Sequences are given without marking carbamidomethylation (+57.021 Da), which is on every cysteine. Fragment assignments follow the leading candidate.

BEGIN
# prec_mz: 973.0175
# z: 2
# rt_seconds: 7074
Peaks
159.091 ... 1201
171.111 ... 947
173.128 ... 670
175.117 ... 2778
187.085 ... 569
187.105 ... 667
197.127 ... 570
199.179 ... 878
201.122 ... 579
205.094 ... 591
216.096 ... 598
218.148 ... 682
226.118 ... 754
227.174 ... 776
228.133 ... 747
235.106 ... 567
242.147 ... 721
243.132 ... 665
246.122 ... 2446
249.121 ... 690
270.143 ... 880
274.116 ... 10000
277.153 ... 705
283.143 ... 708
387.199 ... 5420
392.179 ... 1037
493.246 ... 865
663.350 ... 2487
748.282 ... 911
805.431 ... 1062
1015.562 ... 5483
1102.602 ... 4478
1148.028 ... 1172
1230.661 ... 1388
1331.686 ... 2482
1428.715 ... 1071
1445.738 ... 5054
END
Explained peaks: y1 +R (175.117), y4 +GFN (493.246), y6 +GL (663.350), y8 +AA (805.431), y10 +PI (1015.562), y11 +S (1102.602), y12 +Q (1230.661), y13 +T (1331.686), y14 +N (1445.738), b2 +SW (274.116), b3 +L (387.199), y14-NH3 (1428.715), a2 (246.122), GL internal (171.111), LI-CO internal (199.179), GF internal (205.094), NT internal (216.096), LI internal (227.174), IN internal (228.133), AGL internal (242.147), immonium W (159.091)
Best candidate: SWLINTQSPIAAGLGFNR (very strong)
Theoretical neutral mass: 1944.0217 Da
Error: -0.7 ppm
Explained intensity: 81%
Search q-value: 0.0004
Measured neutral mass: 1944.020 Da

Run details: The peptides result from digestion with trypsin. Acquired on Q Exactive.